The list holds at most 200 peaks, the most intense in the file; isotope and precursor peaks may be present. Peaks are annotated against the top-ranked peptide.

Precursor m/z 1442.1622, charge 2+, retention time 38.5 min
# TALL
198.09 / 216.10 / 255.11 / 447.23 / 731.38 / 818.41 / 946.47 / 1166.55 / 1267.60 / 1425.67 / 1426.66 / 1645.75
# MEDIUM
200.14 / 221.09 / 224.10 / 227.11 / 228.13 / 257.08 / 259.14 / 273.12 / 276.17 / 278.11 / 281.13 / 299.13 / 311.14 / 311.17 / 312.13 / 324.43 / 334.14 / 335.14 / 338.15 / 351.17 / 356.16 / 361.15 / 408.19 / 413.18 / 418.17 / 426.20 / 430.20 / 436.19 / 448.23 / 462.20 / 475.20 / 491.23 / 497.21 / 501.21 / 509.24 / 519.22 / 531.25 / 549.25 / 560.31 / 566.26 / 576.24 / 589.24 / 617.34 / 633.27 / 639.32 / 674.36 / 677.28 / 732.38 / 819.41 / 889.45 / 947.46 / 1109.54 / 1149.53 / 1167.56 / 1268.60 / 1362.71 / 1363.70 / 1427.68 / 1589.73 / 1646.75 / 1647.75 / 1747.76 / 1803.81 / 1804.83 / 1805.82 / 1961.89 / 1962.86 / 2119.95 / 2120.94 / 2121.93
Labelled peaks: 198.09 b2-H2O, 200.14 int. NI-CO, 216.10 b2, 221.09 int. GY, 228.13 int. NI, 255.11 int. GNT-H2O, 259.14 y2-NH3, 273.12 int. GNT, 276.17 y2, 278.11 int. GYG, 311.17 b3-H2O, 426.20 b5-NH3, 430.20 y4-NH3, 447.23 y4, 448.23 y4 iso1, 560.31 y5, 617.34 y6, 674.36 y7, 731.38 y8, 818.41 y9, 819.41 y9 iso1, 889.45 y10, 946.47 y11, 1109.54 y12, 1149.53 y13-NH3, 1166.55 y13, 1167.56 y13 iso1, 1267.60 y14, 1268.60 y14 iso1, 1425.67 y16, 1645.75 y18, 1646.75 y18 iso1, 1647.75 y18 iso2, 1803.81 y20, 1961.89 y22, 2119.95 y24, 2120.94 y24 iso1, 2121.93 y24 iso2
Proposed sequence: TNIGGTGYGTGTGTGYGTTGYGASGGGIGNTR
Probability correct: 99%
Modified residues: none | Mass error: +1.1 ppm | Explained intensity: 61% | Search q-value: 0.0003 | Precursor neutral mass: 2882.310 Da

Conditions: Protease: trypsin. Precursors were fragmented using HCD.